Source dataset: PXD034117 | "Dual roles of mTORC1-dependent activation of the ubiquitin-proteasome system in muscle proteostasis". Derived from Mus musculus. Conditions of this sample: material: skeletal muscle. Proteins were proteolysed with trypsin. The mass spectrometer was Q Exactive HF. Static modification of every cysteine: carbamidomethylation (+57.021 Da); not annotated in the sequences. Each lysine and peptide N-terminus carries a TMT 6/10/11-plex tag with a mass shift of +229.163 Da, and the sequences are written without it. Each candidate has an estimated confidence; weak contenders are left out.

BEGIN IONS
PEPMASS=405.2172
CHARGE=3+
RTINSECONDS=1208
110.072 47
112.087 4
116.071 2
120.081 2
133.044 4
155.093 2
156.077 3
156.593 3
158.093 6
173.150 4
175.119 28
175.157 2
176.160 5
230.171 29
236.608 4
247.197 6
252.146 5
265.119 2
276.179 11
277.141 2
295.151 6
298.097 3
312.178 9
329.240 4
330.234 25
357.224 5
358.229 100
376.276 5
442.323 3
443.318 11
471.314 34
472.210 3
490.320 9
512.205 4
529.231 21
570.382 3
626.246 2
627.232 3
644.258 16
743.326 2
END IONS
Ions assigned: 358.229 (b1), 110.072 (H immonium), 471.314 (b2), 230.171 (tag ion), 175.119 (y1), 330.234 (a1), 529.231 (y4), 644.258 (y5), 443.318 (a2), 312.178 (y2), 295.151 (y2-NH3), 158.093 (y1-NH3), 112.087 (R-NH3 immonium), 512.205 (y4-NH3), 133.044 (C(cam) immonium), 236.608 (y3^2), 627.232 (y5-NH3), 472.210 (y3), 298.097 (internal CH), 570.382 (b3), 156.593 (y2^2), 743.326 (y6), 265.119 (y4^2), 626.246 (y5-H2O)
Possible peptides:
1. QLVDGCHR | very high
Mods: only the fixed ones
Molecular formula: C47[13C]4H85N16[15N]O15S
Calculated monoisotopic mass: 1212.6236 Da
Mass error: +5.1 ppm
Bonds covered: 7 of 7
From protein: Alpha-1-syntrophin (Snta1, Q61234)
Protein positions: 393-400
Organism: Mus musculus
Residues whose order the peaks leave open: none